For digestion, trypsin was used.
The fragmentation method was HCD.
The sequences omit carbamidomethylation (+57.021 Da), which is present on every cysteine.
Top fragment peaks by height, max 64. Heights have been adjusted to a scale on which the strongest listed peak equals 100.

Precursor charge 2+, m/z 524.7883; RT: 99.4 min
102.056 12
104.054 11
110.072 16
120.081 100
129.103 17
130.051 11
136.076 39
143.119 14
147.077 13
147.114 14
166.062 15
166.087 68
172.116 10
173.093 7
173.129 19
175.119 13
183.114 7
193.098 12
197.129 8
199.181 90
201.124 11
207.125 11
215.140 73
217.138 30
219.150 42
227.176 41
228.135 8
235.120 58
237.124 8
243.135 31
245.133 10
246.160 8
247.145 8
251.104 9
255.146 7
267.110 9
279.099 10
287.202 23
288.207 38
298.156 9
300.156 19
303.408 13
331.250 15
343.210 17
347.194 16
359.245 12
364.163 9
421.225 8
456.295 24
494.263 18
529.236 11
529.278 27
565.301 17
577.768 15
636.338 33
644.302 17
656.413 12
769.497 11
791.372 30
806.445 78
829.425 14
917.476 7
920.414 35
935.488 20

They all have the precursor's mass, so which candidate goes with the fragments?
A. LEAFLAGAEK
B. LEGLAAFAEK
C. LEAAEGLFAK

B, namely LEGLAAFAEK.

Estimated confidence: very strong
Peaks accounted for: imm E = 102.056, imm F = 120.081, y1-H2O+ = 129.103, y1+ = 147.114, a2+ = 215.140, b2+ = 243.135, b3+ = 300.156, y3+ = 347.194, y4+ = 494.263, y5+ = 565.301, y6+ = 636.338, y8+ = 806.445, y9-H2O+ = 917.476, y9+ = 935.488